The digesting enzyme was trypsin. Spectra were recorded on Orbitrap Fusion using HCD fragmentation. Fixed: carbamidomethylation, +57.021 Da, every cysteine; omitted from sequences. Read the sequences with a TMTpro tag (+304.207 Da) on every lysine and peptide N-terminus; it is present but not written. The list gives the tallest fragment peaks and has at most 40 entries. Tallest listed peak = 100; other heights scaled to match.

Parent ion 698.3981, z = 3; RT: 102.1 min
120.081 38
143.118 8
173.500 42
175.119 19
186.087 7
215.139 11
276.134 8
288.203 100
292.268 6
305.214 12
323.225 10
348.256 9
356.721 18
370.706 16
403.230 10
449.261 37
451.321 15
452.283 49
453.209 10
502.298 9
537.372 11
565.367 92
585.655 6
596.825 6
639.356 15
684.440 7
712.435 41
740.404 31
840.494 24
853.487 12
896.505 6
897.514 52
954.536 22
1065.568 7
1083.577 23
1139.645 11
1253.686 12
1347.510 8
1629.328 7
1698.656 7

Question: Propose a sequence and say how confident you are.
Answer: FLFQGLETLTHVDLR - 99%

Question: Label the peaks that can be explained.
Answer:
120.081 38 Imm-F
143.118 8 ?
173.500 42 ?
175.119 19 y1
186.087 7 int(QG)
215.139 11 int(TL)
276.134 8 int(FQ)
288.203 100 y2
292.268 6 ?
305.214 12 whole tag
323.225 10 ?
348.256 9 ?
356.721 18 ?
370.706 16 y6(2+)
403.230 10 y3
449.261 37 ?
451.321 15 ?
452.283 49 b1
453.209 10 int(THVD)
502.298 9 y4
537.372 11 a2
565.367 92 b2
585.655 6 ?
596.825 6 ?
639.356 15 y5
684.440 7 a3
712.435 41 b3
740.404 31 y6
840.494 24 b4
853.487 12 y7
896.505 6 ?
897.514 52 b5
954.536 22 y8
1065.568 7 y9-H2O
1083.577 23 y9
1139.645 11 b7
1253.686 12 y11
1347.510 8 ?
1629.328 7 ?
1698.656 7 ?